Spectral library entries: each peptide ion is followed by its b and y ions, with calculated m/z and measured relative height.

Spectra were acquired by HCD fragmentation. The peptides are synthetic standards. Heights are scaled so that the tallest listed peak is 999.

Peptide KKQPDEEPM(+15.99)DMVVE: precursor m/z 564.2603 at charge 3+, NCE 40
129.102 619 b2^2
148.060 999 y1
247.129 290 y2
257.197 40 b2
385.256 120 b3
428.214 70 b7^2
476.740 90 b8^2
477.238 60 y4
550.258 60 b9^2
597.336 40 b5
607.772 360 b10^2
673.292 40 b11^2
726.378 60 b6
855.421 150 b7

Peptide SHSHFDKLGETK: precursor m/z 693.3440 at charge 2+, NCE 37
147.113 120 y1
225.098 999 b2
248.160 270 y2
312.130 230 b3
434.225 180 y4
537.783 110 y9^2
547.309 90 y5
581.299 80 y10^2
596.258 80 b5
675.404 90 y6
711.284 110 b6
790.430 130 y7
937.499 270 y8
1074.558 190 y9
1161.590 210 y10

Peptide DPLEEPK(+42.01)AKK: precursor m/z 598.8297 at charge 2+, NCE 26
147.113 30 y1
213.087 80 b2
275.208 20 y2
326.171 80 b3
346.245 20 y3
455.214 90 b4
492.790 90 y8^2
541.316 999 y9^2
584.256 80 b5
613.403 190 y5
742.446 150 y6
851.415 10 b7
871.488 260 y7
922.452 20 b8
984.572 110 y8
1050.547 10 b9

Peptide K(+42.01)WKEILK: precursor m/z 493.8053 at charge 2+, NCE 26
147.113 999 y1
260.197 340 y2
307.668 10 b4^2
357.192 320 b2
364.211 50 b5^2
373.281 170 y3
408.753 30 y6^2
420.753 50 b6^2
485.287 150 b3
502.324 170 y4
614.330 320 b4
630.419 579 y5
727.414 699 b5
816.498 270 y6
840.498 779 b6

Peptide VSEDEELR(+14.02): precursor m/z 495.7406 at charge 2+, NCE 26
187.108 320 b2
189.135 80 y1
302.219 120 y2
402.690 30 y6^2
431.177 20 b4
431.261 100 y3
446.206 120 y7^2
560.304 160 y4
675.331 460 y5
804.373 759 y6
891.405 999 y7

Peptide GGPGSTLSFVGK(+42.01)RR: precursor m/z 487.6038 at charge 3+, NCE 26
115.050 24 b2
212.103 24 b3
269.124 49 b4
446.262 73 y7^2
502.804 122 y8^2
553.327 317 y9^2
596.844 487 y10^2
625.354 999 y11^2
673.881 268 y12^2

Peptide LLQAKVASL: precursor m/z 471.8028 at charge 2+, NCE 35
132.102 629 y1
219.134 739 y2
227.175 759 b2
290.171 50 y3
355.234 260 b3
358.719 60 y7^2
389.239 100 y4
406.255 30 b8^2
415.261 80 y8^2
426.271 120 b4
517.334 569 y5
554.366 40 b5
588.372 999 y6
653.434 120 b6
716.430 729 y7
724.472 80 b7
811.504 50 b8
829.514 130 y8

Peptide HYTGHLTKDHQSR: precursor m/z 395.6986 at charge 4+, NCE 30
175.119 230 y1
237.119 140 b6^3
262.151 559 y2
264.138 500 y4^2
298.632 909 b5^2
301.130 629 b2
321.651 160 y5^2
328.846 40 y8^3
355.174 50 b6^2
374.532 210 y9^3
385.699 310 y6^2
390.210 999 y3
393.539 50 y10^3
397.528 120 b10^3
402.177 40 b3
405.698 50 b7^2
427.222 440 y11^3
436.223 839 y7^2
459.199 899 b4
481.576 150 y12^3
492.765 659 y8^2
527.268 819 y4
561.294 50 y9^2
589.805 170 y10^2
596.258 500 b5
640.329 180 y11^2
642.295 729 y5
770.390 270 y6
871.438 160 y7
984.522 40 y8

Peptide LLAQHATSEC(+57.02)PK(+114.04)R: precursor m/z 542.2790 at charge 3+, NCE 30
175.119 80 y1
227.175 230 b2
257.658 100 y3^2
298.213 20 b3
317.687 10 b6^2
337.674 70 y4^2
368.211 10 b7^2
417.257 40 y2
445.711 10 y6^2
476.248 20 b9^2
514.310 599 y3
556.264 20 b10^2
563.330 30 b5
600.283 320 y9^2
634.367 40 b6
664.312 60 y10^2
674.340 240 y4
699.831 999 y11^2
735.415 40 b7
756.373 539 y12^2
803.383 80 y5
822.447 30 b8
890.415 130 y6
951.489 110 b9
991.463 210 y7
1062.500 160 y8
1111.520 20 b10
1199.559 40 y9

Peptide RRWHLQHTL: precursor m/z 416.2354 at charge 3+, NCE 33
132.102 160 y1
157.108 40 b2^2
233.150 190 y2
318.677 80 b4^2
375.220 190 b5^2
439.249 999 b6^2
507.778 320 b7^2
558.302 30 b8^2
636.348 40 b4
749.432 30 b5
877.490 100 b6

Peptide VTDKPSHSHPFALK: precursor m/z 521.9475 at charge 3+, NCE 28
147.113 340 y1
201.123 360 b2
260.197 80 y2
288.181 40 y5^2
331.234 40 y3
356.711 60 y6^2
383.198 60 b7^2
400.227 120 y7^2
426.714 100 b8^2
444.245 20 b4
468.756 80 y8^2
478.302 40 y4
495.244 260 b9^2
512.272 80 y9^2
541.298 20 b5
543.770 20 b10^2
560.799 839 y10^2
575.355 619 y5
617.304 100 b11^2
624.846 400 y11^2
652.823 539 b12^2
682.359 959 y12^2
709.365 440 b13^2
712.414 100 y6
732.883 999 y13^2
765.389 80 b7
799.446 120 y7
852.421 60 b8
989.480 60 b9
1023.537 20 y9
1120.590 100 y10

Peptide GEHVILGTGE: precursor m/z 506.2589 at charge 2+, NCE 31
148.060 619 y1
187.071 410 b2
205.082 999 y2
306.130 210 y3
324.130 689 b3
423.199 859 b4
476.235 60 y5
536.283 589 b5
649.367 320 b6
706.388 340 b7
807.436 140 b8
864.457 70 b9

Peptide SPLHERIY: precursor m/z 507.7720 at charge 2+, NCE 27
182.081 80 y1
185.092 250 b2
295.165 30 y2
298.176 110 b3
359.188 460 y5^2
360.693 270 b6^2
415.730 400 y6^2
417.235 310 b7^2
435.235 110 b4
451.266 120 y3
464.256 659 y7^2
564.278 40 b5
580.309 470 y4
717.368 999 y5
720.379 50 b6
830.452 509 y6
833.463 30 b7
927.505 30 y7